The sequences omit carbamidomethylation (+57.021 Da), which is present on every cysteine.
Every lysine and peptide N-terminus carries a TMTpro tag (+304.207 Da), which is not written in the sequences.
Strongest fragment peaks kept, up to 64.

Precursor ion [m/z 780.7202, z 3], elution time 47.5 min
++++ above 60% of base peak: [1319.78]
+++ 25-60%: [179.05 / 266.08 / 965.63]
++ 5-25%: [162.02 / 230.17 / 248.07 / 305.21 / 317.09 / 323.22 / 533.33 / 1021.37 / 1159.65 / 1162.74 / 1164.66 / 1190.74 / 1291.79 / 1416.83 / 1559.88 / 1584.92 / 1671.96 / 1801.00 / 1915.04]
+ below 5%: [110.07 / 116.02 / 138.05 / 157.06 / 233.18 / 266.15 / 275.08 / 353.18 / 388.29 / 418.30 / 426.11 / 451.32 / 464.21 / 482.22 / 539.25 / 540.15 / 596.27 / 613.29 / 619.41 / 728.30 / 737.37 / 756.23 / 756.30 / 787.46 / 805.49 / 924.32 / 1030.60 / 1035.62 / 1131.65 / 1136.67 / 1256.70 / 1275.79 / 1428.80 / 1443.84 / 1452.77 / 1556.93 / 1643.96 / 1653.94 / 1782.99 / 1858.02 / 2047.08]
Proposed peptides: {"LDKPQEPPASEGGCSC": 0.99}
Theoretical neutral mass: 2339.1383 Da
Backbone bonds with an ion: 13 of 15
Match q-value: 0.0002
Order not fixed by the main ion series: P4-Q5, P8-A9
Fragment assignments: 179.05 y1; 248.07 y2-18; 266.08 y2; 266.15 int(PPA); 275.08 int(GGC); 305.21 cleaved tag; 353.18 int(PPAS); 418.30 b1; 426.11 y3; 482.22 int(PPASE); 533.33 b2; 539.25 int(PPASEG); 540.15 y5; 756.23 y7; 787.46 int(KPQE); 924.32 y9; 965.63 b3; 1021.37 y10; 1162.74 a5; 1190.74 b5; 1291.79 a6; 1319.78 b6; 1416.83 b7; 1556.93 a9; 1584.92 b9; 1643.96 a10; 1653.94 b10-18; 1671.96 b10; 1782.99 b11-18; 1801.00 b11; 1858.02 b12; 1915.04 b13

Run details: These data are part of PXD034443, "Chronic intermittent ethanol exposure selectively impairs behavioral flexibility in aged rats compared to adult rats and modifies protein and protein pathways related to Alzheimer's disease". Organism: Rattus norvegicus. Conditions of this sample: material: hippocampus; time: young adult (8 weeks old at start); tmt mix: ethanol gavage and water gavage rats; fraction: 23. The peptides come from proteins digested with trypsin. Mass spectrometer used: Q Exactive HF.